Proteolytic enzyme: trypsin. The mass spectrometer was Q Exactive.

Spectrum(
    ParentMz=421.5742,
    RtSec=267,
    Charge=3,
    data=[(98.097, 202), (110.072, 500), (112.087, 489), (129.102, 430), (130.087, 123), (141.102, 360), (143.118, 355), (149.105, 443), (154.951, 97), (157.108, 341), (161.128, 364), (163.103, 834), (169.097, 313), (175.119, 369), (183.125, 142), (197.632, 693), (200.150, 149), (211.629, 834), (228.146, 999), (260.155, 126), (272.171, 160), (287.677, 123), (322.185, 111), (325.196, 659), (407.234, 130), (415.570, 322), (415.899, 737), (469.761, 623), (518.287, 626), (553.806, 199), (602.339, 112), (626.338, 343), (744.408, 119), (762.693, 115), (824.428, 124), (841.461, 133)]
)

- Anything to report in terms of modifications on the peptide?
  The answer is no.

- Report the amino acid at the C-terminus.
  Arginine [R].

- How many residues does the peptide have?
  Residue count: 12.

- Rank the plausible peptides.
  RAPPPTGGTRPR, 99%

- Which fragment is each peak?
  y(1) 175.119 | y(2) 272.171 | y(6)++ 322.185 | y(7) 744.408 | y(8) 841.461 | y(9)++ 469.761 | y(10)++ 518.287 | y(11)++ 553.806 | b(2) 228.146 | b(3) 325.196 | b(3)++ 163.103 | b(4)++ 211.629 | b(5)++ 260.155 | y(1)-H2O 157.108 | y(6)-NH3 626.338 | y(8)-NH3 824.428 | b(6)-H2O 602.339 | a(2) 200.150 | precursor-H2O+++ 415.570 | precursor-NH3+++ 415.899 | internal AP-CO 141.102 | internal AP 169.097 | imm(R-NH3) 112.087

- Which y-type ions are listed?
  y1, y2, y6, y7, y8, y9, y10 and y11.

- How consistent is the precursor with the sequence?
  By calculation the m/z is 421.5741, which means an error of +0.3 ppm.

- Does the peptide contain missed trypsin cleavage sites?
  Number missed: 1, directly after R1.

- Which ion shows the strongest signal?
  m/z 228.146 is due to b(2), that is, the first 2 residues (RA), charge 1+.